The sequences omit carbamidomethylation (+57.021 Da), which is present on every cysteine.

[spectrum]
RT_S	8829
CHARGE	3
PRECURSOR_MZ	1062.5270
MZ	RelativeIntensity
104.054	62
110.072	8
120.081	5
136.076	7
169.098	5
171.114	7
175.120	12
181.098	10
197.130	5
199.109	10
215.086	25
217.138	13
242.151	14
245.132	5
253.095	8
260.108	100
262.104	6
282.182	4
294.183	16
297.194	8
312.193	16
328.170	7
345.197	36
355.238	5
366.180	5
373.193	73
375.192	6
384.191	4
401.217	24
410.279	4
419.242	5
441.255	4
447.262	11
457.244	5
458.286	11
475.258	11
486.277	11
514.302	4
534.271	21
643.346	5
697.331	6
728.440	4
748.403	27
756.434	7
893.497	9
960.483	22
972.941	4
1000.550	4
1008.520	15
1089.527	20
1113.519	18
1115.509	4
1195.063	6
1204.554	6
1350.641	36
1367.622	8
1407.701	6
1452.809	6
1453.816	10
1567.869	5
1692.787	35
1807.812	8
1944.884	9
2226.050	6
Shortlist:
#1 GAMIIPTLYPALHDPEVYDEPDSFIPER [99%]
Monoisotopic mass: 3184.5427 Da | Share of listed intensity explained: 80% | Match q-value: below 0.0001 | Precursor neutral mass: 3184.559 Da | Residues the ladder does not order: G1-M3, P6-L8, P10-L12, P15-V17, P21-D22, S23-F24, P26-E27
Peak labels: 104.054 immonium M | 110.072 immonium H | 120.081 immonium F | 136.076 immonium Y | 169.098 int. PA | 171.114 int. PT-CO | 175.120 y1 | 181.098 int. PT-H2O | 199.109 int. PT | 217.138 int. MI-CO | 245.132 int. MI | 253.095 int. HD | 260.108 b3 | 282.182 int. PAL | 294.183 int. IPT-H2O | 312.193 int. IPT | 345.197 a4 | 366.180 int. LHD | 373.193 b4 | 384.191 y3-NH3 | 401.217 y3 | 419.242 int. PALH | 458.286 a5 | 475.258 int. PTLY | 486.277 b5 | 514.302 y4 | 534.271 int. PALHD | 643.346 int. PTLYPA | 748.403 y6 | 960.483 y8 | 972.941 y16^2+ | 1089.527 y9 | 1113.519 y19^2+ | 1195.063 y20^2+ | 1204.554 y10 | 1350.641 y23^2+ | 1367.622 y11 | 1692.787 y14 | 1807.812 y15 | 1944.884 y16

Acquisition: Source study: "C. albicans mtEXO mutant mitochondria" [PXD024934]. The sample is from Candida albicans. Sample conditions: material: isolated mitochondria; extract: FASP trypsin digest. The protease used was trypsin. The mass spectrometer used was LTQ Orbitrap Elite, with HCD as the fragmentation method.